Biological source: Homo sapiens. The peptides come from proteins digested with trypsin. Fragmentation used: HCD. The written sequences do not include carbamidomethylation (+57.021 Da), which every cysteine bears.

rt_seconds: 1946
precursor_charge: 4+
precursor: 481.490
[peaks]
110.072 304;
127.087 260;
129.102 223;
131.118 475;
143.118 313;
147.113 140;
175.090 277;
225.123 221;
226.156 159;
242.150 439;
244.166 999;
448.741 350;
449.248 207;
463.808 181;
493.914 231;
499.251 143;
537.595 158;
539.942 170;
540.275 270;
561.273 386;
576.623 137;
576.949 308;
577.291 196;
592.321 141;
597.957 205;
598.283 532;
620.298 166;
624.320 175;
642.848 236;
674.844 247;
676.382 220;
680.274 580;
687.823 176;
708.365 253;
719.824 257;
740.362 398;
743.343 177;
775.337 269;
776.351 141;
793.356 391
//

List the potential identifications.
#1 LQAMMTHLHM[Oxidation]RPSEPK, very strong, 99%

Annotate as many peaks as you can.
m/z 147.113: y1
m/z 244.166: y2
m/z 499.251: y8++
m/z 624.320: y10++
m/z 674.844: y11++
m/z 740.362: y12++
m/z 493.914: y12+++
m/z 537.595: y13+++
m/z 561.273: y14+++
m/z 242.150: b2
m/z 129.102: y1-H2O
m/z 226.156: y2-H2O
m/z 592.321: y10-CH4SO++
m/z 642.848: y11-CH4SO++
m/z 708.365: y12-CH4SO++
m/z 225.123: b2-NH3
m/z 110.072: Imm-H

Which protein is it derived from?
Forkhead box protein P2 (FOXP2, O15409), residues 402 to 417.